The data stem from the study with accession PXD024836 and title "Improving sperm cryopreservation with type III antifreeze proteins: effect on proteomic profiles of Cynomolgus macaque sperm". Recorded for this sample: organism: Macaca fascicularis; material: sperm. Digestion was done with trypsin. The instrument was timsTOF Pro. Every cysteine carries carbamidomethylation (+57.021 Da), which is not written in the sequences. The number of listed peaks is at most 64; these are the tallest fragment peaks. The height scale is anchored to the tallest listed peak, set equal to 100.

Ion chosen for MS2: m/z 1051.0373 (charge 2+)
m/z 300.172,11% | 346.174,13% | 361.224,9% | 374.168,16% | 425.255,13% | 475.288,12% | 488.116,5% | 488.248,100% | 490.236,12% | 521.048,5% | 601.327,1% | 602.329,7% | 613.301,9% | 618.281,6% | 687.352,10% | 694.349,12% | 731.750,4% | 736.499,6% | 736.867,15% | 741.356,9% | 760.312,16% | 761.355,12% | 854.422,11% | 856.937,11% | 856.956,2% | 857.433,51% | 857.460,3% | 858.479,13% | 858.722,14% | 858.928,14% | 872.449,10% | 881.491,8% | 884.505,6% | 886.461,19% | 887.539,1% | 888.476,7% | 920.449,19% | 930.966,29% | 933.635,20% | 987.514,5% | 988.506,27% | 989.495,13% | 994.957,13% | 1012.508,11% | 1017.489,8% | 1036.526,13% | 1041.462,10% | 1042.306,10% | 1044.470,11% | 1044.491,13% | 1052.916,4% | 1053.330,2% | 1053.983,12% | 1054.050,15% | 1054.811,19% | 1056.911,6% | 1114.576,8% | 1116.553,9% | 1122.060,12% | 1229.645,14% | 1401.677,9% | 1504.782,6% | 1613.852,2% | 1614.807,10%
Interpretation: AGIFPGDTILETGEVIPPM[Oxidation]K
Probability: 90%
Mods: oxidation on M19
Formula: C95H153N21O30S
Calculated monoisotopic mass: 2100.0813 Da
Mass error: -10.1 ppm
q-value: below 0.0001
Precursor neutral mass: 2100.060 Da
Stretches of unproven order: A1-F4, P5-I9, G13-E14, P17-K20
Peaks accounted for: y4 = 488.248, y5 +I = 601.327, y8 +GEV = 886.461, y9 +T = 987.514, y10 +E = 1116.553, y11 +L = 1229.645, y16++ = 856.937, b9 = 872.449, b11 +LE = 1114.576, b14 +TGE = 1401.677, b16 +VI = 1613.852, y3-NH3 = 374.168, b8-H2O = 741.356, b9-H2O = 854.422